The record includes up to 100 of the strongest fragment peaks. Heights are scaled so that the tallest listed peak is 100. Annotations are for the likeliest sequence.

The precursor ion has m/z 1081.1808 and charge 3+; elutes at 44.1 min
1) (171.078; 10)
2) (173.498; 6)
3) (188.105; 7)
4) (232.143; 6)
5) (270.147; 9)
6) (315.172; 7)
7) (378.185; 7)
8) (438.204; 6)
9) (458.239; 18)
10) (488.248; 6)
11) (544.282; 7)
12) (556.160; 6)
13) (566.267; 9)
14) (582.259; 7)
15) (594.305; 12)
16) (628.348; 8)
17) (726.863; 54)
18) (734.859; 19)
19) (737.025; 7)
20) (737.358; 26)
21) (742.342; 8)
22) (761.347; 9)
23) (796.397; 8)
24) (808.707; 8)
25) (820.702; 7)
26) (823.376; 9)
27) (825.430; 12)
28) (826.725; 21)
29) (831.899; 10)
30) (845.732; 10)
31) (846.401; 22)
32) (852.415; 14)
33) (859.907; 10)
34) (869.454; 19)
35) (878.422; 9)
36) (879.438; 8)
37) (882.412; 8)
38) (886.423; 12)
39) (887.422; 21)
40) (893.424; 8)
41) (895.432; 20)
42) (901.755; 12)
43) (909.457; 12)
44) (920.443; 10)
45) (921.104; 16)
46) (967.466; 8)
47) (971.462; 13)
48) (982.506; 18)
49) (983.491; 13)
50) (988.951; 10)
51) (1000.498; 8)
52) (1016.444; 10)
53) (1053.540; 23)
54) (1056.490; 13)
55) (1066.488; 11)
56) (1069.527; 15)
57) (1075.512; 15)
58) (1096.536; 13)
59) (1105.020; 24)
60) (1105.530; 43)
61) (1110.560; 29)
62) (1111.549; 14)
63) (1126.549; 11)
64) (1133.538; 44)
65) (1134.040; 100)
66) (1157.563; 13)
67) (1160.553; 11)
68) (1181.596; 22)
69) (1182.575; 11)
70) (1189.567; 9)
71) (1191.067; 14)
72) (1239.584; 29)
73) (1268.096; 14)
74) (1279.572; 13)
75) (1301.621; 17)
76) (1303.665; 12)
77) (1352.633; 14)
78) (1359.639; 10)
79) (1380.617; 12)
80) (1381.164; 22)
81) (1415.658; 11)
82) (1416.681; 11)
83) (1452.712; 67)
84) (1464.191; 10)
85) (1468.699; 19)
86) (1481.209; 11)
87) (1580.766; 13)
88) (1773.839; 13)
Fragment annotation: y4+ at 458.239; y6+ +GL at 628.348; y9+ +GPS at 869.454; y11+ +PS at 1053.540; y12+ +G at 1110.560; y13+ +A at 1181.596; y16+ +P[Oxidation]GT at 1452.712; y16++ at 726.863; y18+ +GA at 1580.766; y32++ at 1464.191; b2+ +GP[Oxidation] at 171.078; b7+ at 582.259; b14+ at 1279.572; b19++ at 859.907; b20++ +A at 895.432; b24++ at 1066.488; y9-NH3+ at 852.415; b20-H2O++ at 886.423; b22-H2O++ at 971.462; parent-NH3+++ at 1075.512; int(P[Oxidation]GV) at 270.147
First choice: GP[Oxidation]SGPP[Oxidation]GPDGNKGEP[Oxidation]GVLGAP[Oxidation]GTAGPSGPSGLPGER
Confidence: unlikely

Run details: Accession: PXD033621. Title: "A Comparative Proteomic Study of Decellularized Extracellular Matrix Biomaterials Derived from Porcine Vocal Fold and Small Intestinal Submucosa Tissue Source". The sample is from Sus scrofa. Experimental condition: material: vocal fold; treatment: decellularized. The proteins underwent trypsin digestion. Which instrument? Orbitrap Fusion.